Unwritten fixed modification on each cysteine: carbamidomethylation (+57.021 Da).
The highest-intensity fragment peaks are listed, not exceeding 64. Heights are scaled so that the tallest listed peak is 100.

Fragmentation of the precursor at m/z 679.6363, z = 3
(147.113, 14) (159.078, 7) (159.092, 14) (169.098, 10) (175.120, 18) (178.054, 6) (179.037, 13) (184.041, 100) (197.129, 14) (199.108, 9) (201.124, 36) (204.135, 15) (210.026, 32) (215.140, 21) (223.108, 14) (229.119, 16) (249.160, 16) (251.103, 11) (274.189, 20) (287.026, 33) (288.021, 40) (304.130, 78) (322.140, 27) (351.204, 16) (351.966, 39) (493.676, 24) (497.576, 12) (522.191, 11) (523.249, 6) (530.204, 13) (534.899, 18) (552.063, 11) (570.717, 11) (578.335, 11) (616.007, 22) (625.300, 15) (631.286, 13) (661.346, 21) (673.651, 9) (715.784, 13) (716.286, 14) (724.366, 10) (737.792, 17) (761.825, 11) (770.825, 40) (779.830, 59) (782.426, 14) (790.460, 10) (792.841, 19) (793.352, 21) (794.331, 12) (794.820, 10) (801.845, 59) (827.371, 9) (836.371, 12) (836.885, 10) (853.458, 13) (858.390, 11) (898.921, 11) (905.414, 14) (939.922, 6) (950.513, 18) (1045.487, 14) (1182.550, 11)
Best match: ASYLPEDGDTPAGFAGVFGK with a calcium ion in place of two protons (+37.947 Da); the site is not settled (high)
Observed mass: 2035.887 Da
Peak assignments:
  304.130 b3-18
  801.845 y16(2+)
  322.140 b3
  792.841 y16-18(2+)
  950.513 y10
  351.204 y3
  204.135 y2
  782.426 y8
  147.113 y1
  631.286 y13(2+)
  853.458 y9
  858.390 y17(2+)
  578.335 y6
  159.078 b2
  939.922 y18(2+)

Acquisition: Digestion of the proteins employed trypsin. Recorded on Q Exactive.